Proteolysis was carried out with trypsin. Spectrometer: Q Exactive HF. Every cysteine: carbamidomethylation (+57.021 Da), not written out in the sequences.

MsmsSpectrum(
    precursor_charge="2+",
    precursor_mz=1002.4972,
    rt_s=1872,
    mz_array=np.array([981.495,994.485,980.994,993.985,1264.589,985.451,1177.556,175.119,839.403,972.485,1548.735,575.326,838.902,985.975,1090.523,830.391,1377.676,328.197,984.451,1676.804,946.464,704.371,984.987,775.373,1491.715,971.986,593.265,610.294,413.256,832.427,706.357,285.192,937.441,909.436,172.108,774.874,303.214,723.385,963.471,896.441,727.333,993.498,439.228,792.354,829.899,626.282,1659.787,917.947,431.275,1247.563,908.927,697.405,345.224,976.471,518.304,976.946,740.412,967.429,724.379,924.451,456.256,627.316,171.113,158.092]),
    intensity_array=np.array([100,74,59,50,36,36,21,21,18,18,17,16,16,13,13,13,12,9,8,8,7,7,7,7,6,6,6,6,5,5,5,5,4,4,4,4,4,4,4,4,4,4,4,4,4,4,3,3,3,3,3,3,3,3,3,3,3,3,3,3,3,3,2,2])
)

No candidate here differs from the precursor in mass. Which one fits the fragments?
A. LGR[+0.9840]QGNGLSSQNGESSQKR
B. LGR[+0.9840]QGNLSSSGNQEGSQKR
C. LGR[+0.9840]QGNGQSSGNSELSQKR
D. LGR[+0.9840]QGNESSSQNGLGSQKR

Answer: B

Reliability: good, 90%
Assignments: {"158.092": "y1-NH3", "171.113": "b2", "175.119": "y1", "303.214": "y2", "328.197": "b3", "431.275": "y3", "439.228": "b4-NH3", "456.256": "b4", "518.304": "y4", "575.326": "y5", "610.294": "b6-NH3", "627.316": "b6", "704.371": "y6", "723.385": "b7-NH3", "740.412": "b7", "774.874": "y15^2+", "775.373": "y15^2+ 13C", "829.899": "y16-H2O^2+", "830.391": "y16-NH3^2+", "832.427": "y7", "838.902": "y16^2+", "839.403": "y16^2+ 13C", "908.927": "y17-NH3^2+", "909.436": "y17-NH3^2+ 13C", "937.441": "y18-NH3^2+", "946.464": "y8", "993.498": "precursor-H2O^2+", "993.985": "precursor-NH3^2+", "994.485": "precursor-NH3^2+ 13C", "1090.523": "y10", "1177.556": "y11", "1247.563": "y12-NH3", "1264.589": "y12", "1377.676": "y13", "1491.715": "y14", "1548.735": "y15", "1676.804": "y16"}